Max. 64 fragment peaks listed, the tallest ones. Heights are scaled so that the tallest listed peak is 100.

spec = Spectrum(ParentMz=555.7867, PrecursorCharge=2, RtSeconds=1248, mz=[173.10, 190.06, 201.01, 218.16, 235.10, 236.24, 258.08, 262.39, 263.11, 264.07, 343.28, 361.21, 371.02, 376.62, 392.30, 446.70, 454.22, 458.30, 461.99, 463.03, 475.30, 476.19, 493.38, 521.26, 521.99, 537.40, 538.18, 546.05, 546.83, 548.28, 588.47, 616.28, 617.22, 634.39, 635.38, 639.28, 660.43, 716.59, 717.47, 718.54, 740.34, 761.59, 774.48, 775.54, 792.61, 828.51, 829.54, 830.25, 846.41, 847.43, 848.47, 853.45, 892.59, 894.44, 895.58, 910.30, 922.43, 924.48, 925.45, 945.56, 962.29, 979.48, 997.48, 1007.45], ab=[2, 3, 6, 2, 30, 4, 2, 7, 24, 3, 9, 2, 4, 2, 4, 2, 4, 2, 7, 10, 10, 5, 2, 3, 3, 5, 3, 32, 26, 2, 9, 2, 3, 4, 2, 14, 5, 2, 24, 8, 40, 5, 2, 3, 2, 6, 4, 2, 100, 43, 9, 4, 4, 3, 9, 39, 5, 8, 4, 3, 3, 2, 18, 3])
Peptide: ISGLTYEEAK
How sure: high, 99%
Mods: none
Precursor mass error: -1.4 ppm
Explained intensity: 24%
Backbone bonds with an ion: 7 of 9
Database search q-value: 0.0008
Source protein: Ribonuclease Y (rny, A0A1F2PHB9)
Measured neutral mass: 1109.559 Da
Order not fixed by the main ion series: A9-K10
Annotated peaks: a2 = 173.10; y2 = 218.16; b3 = 258.08; a4 = 343.28; b5-H2O = 454.22; y4-H2O = 458.30; y4 = 476.19; b6-H2O = 617.22; y5 = 639.28; y6 = 740.34; y7 = 853.45; y8 = 910.30; y9-H2O = 979.48; y9 = 997.48

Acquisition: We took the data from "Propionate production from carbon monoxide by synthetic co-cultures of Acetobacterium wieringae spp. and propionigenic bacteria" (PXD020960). The study covers Acetobacterium wieringae and Anaerotignum neopropionicum DSM 3847. Sample conditions: strain: Acetobacterium wieringae strain JM + Anaerotignum neopropionicum DSM 3847; material: cell pellet; treatment: carbon monoxide with 20 mM acetate; medium: basal medium with 1 mM formate, 0.1 g/L yeast extract, 20 mM acetate, CO/N2/CO2 (50:30:20) headspace; time: day 15; extract: SDS lysate, in-gel trypsin digest; fraction: gel slice 1. The digestion used trypsin. Fragmentation was carried out by CID, with LTQ Orbitrap as the instrument. Fragment tolerance: 0.5 m/z.